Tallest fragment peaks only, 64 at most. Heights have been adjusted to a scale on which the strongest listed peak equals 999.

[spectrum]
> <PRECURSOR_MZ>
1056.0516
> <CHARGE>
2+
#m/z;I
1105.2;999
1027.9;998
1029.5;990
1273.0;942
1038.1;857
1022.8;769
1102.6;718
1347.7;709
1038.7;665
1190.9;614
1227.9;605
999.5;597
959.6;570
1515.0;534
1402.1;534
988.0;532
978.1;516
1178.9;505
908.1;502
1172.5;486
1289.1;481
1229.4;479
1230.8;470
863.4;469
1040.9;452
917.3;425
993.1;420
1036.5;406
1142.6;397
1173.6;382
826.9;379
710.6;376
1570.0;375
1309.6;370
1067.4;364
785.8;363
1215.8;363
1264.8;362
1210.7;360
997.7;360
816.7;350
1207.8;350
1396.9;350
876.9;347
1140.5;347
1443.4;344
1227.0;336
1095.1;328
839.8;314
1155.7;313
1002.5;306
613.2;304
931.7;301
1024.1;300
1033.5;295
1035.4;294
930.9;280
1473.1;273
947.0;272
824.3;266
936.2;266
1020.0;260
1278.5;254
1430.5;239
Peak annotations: 1102.6 y9 | 1215.8 y10 +L | 1273.0 y11 +G | 1402.1 y12 +E | 1515.0 y13 +L | 863.4 y15 2+ +PL | 710.6 b7 | 839.8 b8 +E
Proposed peptides:
- PTTSPLLEGLWNLEWAGAR (weak, 55%)

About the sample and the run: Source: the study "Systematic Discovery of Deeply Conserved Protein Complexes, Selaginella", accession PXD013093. The sample material stems from Selaginella moellendorffii. Recorded for this sample: run type: fraction series; material: green tissue; extract: native protein extract, size exclusion chromatography; fraction: SEC fraction 33. The enzyme used for digestion was trypsin. Instrument: Orbitrap Fusion Lumos. Fragment masses are of low resolution, good to about 0.5 m/z.